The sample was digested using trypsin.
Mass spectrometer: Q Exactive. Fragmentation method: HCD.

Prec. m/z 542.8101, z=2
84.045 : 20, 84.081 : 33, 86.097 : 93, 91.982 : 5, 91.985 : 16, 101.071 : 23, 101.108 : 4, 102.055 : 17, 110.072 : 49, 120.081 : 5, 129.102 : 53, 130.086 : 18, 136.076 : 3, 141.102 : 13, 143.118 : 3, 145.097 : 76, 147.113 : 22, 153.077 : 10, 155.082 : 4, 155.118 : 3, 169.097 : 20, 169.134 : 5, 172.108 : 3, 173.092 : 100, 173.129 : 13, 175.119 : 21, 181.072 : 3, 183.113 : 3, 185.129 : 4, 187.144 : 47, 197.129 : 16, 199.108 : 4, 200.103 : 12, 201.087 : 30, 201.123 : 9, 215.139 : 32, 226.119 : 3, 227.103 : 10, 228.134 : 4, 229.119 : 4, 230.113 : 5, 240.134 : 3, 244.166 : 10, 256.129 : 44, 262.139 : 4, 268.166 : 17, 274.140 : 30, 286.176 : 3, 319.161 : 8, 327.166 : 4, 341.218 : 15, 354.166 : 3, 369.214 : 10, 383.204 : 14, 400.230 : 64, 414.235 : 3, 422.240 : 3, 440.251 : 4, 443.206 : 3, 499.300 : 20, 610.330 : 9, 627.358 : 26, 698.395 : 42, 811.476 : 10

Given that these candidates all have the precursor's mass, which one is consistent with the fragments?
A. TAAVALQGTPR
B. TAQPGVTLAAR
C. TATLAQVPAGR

Option C. Count the b and y ions that match: 3 for A, 2 for B and 8 for C.

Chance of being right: 99%
Assigned peaks: [(173.092, "b2"), (86.097, "immonium L/I"), (145.097, "a2"), (400.230, "y4"), (187.144, "int(TL-CO)"), (256.129, "b3-H2O"), (698.395, "y7"), (215.139, "int(TL)"), (274.140, "b3"), (627.358, "y6"), (101.071, "immonium Q"), (175.119, "y1"), (84.045, "immonium Q-NH3"), (169.097, "int(PA)"), (499.300, "y5"), (268.166, "int(VPA)"), (197.129, "int(VP)"), (383.204, "y4-NH3"), (141.102, "int(PA-CO)"), (200.103, "int(AQ)"), (369.214, "b4-H2O"), (811.476, "y8"), (610.330, "y6-NH3"), (169.134, "int(VP-CO)"), (228.134, "int(QV)"), (155.082, "b2-H2O"), (185.129, "int(LA)"), (440.251, "b5-H2O"), (172.108, "int(AQ-CO)"), (286.176, "int(ATL)"), (226.119, "int(PAG)"), (414.235, "int(TLAQ)")]